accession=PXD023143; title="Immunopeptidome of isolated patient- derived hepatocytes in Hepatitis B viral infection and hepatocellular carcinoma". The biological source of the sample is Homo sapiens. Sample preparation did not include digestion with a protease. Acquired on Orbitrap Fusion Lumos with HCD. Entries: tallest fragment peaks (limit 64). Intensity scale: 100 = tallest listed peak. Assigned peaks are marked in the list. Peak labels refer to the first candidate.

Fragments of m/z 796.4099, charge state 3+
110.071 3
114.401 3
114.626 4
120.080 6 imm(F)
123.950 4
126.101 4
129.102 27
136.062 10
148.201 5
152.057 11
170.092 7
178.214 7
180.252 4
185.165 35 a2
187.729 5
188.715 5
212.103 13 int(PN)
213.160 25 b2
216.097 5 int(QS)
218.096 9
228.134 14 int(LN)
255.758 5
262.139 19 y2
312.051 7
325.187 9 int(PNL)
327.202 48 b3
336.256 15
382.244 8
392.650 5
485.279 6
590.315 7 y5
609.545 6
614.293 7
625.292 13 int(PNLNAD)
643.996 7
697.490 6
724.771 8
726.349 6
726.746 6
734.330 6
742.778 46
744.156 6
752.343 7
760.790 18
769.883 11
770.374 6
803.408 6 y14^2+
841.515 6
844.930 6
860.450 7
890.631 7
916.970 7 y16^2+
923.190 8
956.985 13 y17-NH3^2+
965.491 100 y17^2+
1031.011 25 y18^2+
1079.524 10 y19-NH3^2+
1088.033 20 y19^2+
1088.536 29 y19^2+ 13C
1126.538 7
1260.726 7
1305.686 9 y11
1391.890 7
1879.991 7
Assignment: VLNMPNLNADQRNGFIQSLKD, highly likely
Modified residues: none | Error: +0.6 ppm | Share of listed intensity explained: 53% | Cleavages seen: 8 of 20 | Protein: Immunoglobulin G-binding protein A (spa, P38507) | Position in protein: 50-70 | Organism: Staphylococcus aureus